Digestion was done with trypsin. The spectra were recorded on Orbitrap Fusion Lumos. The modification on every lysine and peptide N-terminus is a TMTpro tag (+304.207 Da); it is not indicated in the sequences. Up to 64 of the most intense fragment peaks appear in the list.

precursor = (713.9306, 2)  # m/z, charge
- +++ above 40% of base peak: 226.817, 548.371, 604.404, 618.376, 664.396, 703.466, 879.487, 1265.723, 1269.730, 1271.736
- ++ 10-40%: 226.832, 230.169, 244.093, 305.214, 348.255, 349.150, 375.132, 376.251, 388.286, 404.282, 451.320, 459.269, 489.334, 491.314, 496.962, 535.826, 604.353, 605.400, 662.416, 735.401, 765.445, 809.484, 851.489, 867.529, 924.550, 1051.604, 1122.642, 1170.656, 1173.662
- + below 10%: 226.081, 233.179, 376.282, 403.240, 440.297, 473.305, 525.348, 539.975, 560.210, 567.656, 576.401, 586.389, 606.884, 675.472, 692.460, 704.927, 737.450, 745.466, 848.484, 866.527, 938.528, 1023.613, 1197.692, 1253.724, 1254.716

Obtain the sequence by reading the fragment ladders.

Precursor: m/z 713.9306; charge: 2+; neutral mass: 1425.847 Da.

y series, read from the C-terminus, beginning at water plus a proton (19.018):
y1 451.320: +432.302 = K(+304.21)
y2 548.371: +97.051 = P
y3 662.416: +114.045 = N
y4 809.484: +147.068 = F
y5 938.528: +129.044 = E
y6 1051.604: +113.076 = L/I
Last y -> MH+ (whole peptide): 375.25 = A with the terminal +304.21

The b-ion series, read from the N-terminus, with a start of 1.007 (one proton):
b1 376.251: +375.244 = A with the terminal +304.21
b2 489.334: +113.083 = L/I
b3 618.376: +129.042 = E
b4 765.445: +147.069 = F
b5 879.487: +114.042 = N
Spacing between the final b ion and MH+ minus water: 529.36 = a mass that would fit K(+304.21) + P

The assignment is ALEFNPK, and calculation gives its mass as 1425.848 Da. The mass differences alone cannot distinguish L from I.

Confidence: very high
Identified fragments:
tag ion: 305.214
a1: 348.255
b1: 376.251
y1: 451.320
b2: 489.334
y2: 548.371
b3: 618.376
y3: 662.416
p-H2O^2+: 704.927
a4: 737.450
b4: 765.445
y4: 809.484
a5: 851.489
b5: 879.487
y5: 938.528
y6: 1051.604